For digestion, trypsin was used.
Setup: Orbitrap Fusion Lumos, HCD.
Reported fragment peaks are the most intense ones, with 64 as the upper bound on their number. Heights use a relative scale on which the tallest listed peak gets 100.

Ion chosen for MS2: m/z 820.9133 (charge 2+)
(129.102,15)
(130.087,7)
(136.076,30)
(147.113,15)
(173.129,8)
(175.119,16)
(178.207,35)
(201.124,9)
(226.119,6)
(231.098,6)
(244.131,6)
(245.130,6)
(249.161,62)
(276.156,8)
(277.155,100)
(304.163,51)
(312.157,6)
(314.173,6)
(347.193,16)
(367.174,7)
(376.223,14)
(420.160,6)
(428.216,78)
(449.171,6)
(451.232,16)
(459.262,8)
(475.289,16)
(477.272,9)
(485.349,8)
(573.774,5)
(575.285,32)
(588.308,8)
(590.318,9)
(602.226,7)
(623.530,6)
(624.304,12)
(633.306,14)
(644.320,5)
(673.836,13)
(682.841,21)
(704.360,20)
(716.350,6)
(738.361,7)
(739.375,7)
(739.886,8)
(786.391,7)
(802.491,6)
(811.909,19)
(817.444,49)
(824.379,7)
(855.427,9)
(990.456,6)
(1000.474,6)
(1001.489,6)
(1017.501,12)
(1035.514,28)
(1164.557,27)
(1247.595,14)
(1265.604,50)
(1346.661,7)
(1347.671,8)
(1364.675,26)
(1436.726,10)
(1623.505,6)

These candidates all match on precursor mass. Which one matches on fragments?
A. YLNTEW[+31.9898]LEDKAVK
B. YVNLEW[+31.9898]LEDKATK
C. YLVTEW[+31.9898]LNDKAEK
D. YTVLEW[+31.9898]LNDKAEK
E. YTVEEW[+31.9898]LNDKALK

Option C.

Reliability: 90%
Matched peaks:
mz,ion
147.113,y1
276.156,y2
347.193,y3
475.289,y4
590.318,y5
704.360,y6
817.444,y7
1035.514,y8
1164.557,y9
1265.604,y10
633.306,y10^2
1364.675,y11
682.841,y11^2
739.375,y12^2
277.155,b2
376.223,b3
477.272,b4
824.379,b6
129.102,y1-H2O
130.087,y1-NH3
1017.501,y8-H2O
573.774,y9-H2O^2
1247.595,y10-H2O
624.304,y10-H2O^2
1346.661,y11-H2O
673.836,y11-H2O^2
459.262,b4-H2O
588.308,b5-H2O
1347.671,b11-H2O
249.161,a2
811.909,parent-H2O^2
173.129,internal VT-CO
201.124,internal VT
231.098,internal TE
244.131,internal DK
449.171,internal TEW[+31.9898]
136.076,imm Y